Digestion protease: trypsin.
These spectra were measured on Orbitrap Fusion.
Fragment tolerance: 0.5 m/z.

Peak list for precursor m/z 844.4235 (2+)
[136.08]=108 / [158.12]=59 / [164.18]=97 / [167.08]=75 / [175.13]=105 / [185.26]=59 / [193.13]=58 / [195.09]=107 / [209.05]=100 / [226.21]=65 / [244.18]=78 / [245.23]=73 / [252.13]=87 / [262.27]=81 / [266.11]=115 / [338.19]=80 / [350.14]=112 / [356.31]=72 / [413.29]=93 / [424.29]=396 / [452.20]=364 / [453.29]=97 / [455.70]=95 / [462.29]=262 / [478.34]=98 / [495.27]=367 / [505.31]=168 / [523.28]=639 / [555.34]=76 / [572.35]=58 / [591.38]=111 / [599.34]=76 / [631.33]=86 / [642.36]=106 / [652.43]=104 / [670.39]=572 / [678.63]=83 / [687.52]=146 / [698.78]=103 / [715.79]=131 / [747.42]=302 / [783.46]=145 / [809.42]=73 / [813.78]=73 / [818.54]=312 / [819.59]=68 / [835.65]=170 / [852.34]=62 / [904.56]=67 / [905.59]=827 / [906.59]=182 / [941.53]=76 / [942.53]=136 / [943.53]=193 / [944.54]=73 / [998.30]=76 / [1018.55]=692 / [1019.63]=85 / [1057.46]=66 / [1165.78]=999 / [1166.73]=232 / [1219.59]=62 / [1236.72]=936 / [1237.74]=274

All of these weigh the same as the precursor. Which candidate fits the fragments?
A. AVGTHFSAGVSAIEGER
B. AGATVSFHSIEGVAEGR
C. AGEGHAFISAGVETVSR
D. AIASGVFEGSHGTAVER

Answer: C

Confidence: 0.99
Matched peaks: {"175.13": "y1", "262.27": "y2", "462.29": "y4", "591.38": "y5", "747.42": "y7", "818.54": "y8", "905.59": "y9", "1018.55": "y10", "1165.78": "y11", "1236.72": "y12", "687.52": "y13(2+)", "452.20": "b5", "523.28": "b6", "670.39": "b7", "783.46": "b8", "941.53": "b10", "158.12": "y1-NH3", "244.18": "y2-H2O", "678.63": "y13-H2O(2+)", "505.31": "b6-H2O", "652.43": "b7-H2O", "852.34": "b9-H2O", "424.29": "a5", "495.27": "a6", "642.36": "a7", "835.65": "parent-H2O(2+)", "453.29": "b5+i", "819.59": "y8+i", "906.59": "y9+i", "1019.63": "y10+i", "1166.73": "y11+i", "1237.74": "y12+i"}